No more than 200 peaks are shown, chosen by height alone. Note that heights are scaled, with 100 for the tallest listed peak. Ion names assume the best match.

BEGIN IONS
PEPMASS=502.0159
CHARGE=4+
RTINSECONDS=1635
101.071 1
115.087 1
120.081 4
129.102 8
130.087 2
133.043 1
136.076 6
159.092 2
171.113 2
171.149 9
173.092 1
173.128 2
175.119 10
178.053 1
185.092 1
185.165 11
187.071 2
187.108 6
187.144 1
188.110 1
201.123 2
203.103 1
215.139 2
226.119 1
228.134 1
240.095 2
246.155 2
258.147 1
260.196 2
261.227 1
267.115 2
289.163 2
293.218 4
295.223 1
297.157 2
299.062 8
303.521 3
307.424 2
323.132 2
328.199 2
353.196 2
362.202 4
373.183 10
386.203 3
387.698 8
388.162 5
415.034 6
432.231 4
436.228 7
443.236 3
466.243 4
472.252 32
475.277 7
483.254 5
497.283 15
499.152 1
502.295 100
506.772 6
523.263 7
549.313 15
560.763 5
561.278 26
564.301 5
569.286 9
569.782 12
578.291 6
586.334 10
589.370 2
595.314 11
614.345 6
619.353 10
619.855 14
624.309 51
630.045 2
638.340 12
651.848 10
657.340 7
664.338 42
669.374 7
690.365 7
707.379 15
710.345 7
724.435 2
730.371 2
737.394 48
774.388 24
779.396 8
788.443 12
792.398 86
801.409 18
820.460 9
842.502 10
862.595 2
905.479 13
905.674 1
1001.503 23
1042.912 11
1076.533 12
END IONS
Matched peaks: immonium F at 120.081 | y1 at 175.119 | y2 at 289.163 | b3 at 373.183 | int. KGEA at 386.203 | y3 at 436.228 | b4 at 472.252 | int. PKGEA at 483.254 | y4 at 523.263 | b11-H2O++ at 569.286 | b11-NH3++ at 569.782 | b11++ at 578.291 | y5 at 624.309 | y6 at 737.394
Rank 1: RTDVPKGEANSIITSFNR (0.99)
Calculated monoisotopic mass: 2004.0389 Da | Error: -2.2 ppm | Intensity explained: 22% | Cleavages seen: 9 of 17 | Protein match: Aconitate hydratase, mitochondrial (CHLRE_01g042750v5, A0A2K3E7I5) | Order not fixed by the main ion series: R1-D3, P5-S11
Apparently also in the isolation window: VLQDINFR (2+, m/z 502.78): y4 at 549.313 | y5 at 664.338 | y6 at 792.398 | y7 at 905.479

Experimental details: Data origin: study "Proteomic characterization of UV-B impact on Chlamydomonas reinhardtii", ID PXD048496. Source organism: Chlamydomonas reinhardtii. Experimental condition: material: cells, membrane-enriched pellet; treatment: control (UV-B blocked); time: 16 h; medium: High Salt Medium. Proteolysis was carried out with trypsin. The instrument used was Q Exactive HF.